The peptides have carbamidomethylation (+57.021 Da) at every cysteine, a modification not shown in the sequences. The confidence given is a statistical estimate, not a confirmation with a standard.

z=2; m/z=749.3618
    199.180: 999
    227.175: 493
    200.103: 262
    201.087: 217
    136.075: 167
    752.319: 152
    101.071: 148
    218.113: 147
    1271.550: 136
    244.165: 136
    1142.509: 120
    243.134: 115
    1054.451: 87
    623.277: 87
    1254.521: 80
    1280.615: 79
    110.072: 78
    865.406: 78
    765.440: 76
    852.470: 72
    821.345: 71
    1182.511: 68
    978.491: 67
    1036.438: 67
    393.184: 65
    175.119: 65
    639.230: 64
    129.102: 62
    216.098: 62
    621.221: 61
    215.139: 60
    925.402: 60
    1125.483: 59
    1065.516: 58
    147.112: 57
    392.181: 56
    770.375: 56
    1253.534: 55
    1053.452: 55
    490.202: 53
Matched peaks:
218.113 → y2+ +QA
770.375 → y7+
1142.509 → y11+
1271.550 → y12+ +E
227.175 → b2+ +LL
865.406 → b8+
978.491 → b9+ +L
1065.516 → b10+ +S
1280.615 → b12+ +SQ
200.103 → y2-H2O+
201.087 → y2-NH3+
1125.483 → y11-NH3+
1253.534 → y12-H2O+
1254.521 → y12-NH3+
199.180 → a2+
215.139 → internal-LE-CO
216.098 → internal-SQ
243.134 → internal-LE
101.071 → immonium Q
110.072 → immonium H
ID: LLEGEDAHLSSQQA
Probability correct: 0.99
Mods: none
Precursor mass error: -1.1 ppm
Explained intensity: 68%
Cleavages seen: 7 of 13
Protein: Keratin, type I cytoskeletal 16 (KRT16, P08779)
Residues: 420-433
Observed mass: 1496.709 Da

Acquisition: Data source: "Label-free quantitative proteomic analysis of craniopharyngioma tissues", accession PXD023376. The specimen is from Homo sapiens. The sample: material: tumor tissue; clinical group: papillary craniopharyngioma. Proteins were subjected to digestion with trypsin. The peptide ions were fragmented by HCD; the mass spectrometer was Q Exactive Plus.